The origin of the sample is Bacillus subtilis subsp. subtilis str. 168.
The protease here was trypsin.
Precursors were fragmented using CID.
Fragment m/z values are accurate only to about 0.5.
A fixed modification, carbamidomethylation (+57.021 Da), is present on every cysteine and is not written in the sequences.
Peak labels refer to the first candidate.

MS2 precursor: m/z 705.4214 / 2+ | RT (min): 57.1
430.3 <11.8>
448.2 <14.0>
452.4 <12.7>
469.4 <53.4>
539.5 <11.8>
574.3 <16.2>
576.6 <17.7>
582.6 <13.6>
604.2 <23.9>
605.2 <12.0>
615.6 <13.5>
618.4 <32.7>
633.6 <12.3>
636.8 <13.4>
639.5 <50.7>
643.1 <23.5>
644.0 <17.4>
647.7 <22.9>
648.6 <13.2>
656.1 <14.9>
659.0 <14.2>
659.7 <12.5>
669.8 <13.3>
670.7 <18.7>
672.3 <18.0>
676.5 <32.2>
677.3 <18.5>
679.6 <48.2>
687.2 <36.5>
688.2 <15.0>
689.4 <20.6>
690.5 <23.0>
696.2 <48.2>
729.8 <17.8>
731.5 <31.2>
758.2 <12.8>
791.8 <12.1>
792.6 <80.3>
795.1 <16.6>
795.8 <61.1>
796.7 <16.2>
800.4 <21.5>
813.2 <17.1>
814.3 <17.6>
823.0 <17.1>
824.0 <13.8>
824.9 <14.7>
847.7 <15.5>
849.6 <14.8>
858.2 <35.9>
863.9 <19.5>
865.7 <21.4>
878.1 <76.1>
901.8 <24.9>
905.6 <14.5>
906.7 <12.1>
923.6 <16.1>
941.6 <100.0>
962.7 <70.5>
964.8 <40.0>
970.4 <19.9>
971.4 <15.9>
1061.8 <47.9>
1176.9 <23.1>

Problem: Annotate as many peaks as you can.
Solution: 448.2 y4, 452.4 b4-NH3, 469.4 b4, 618.4 y6, 639.5 b12 2+, 679.6 b6, 696.2 precursor-H2O 2+, 731.5 y7, 792.6 b7, 849.6 b8, 923.6 y9-H2O, 941.6 y9, 962.7 b9, 1061.8 b10, 1176.9 b11

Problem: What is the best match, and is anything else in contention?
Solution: KLNIPIIGIVDTN 0.99

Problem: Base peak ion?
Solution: m/z 941.6 is y9: the last 9 residues (PIIGIVDTN), charge 1+.